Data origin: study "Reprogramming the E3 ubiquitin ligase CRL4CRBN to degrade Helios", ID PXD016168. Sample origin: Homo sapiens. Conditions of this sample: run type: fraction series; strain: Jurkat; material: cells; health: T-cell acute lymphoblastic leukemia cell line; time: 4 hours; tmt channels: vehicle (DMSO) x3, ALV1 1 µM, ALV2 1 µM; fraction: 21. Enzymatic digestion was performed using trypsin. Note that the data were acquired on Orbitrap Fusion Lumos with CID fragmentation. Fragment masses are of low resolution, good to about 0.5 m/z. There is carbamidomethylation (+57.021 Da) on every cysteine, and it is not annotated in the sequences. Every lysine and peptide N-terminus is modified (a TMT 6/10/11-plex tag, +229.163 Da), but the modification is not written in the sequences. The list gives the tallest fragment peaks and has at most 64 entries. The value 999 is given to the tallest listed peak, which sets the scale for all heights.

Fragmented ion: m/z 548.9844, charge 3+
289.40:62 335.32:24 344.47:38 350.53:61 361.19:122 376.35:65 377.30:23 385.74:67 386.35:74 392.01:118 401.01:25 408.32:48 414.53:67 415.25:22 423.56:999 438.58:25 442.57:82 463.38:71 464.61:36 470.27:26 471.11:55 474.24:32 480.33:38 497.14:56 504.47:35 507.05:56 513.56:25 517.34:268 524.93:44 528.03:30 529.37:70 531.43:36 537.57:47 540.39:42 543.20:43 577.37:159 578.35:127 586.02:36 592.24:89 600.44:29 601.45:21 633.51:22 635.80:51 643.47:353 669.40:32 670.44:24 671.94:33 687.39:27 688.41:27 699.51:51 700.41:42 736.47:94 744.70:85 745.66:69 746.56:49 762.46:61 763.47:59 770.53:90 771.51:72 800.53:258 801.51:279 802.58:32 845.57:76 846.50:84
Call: GEALVALGQPPHAR
Estimated confidence: 0.90
PTMs: only the fixed ones; Molecular formula: C70[13C]4H122N21[15N]O20; Backbone bonds with an ion: 6 of 13; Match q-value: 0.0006; From protein: Histone-lysine N-methyltransferase KMT5C (KMT5C, Q86Y97); Residues: 370-383; Observed mass: 1643.931 Da; Residues the ladder does not order: G1-L4, G8-Q9, P11-R14
Fragment ions:
577.37: y5
770.53: b6
442.57: b7++
762.46: y7
699.51: b5
480.33: y4
600.44: b4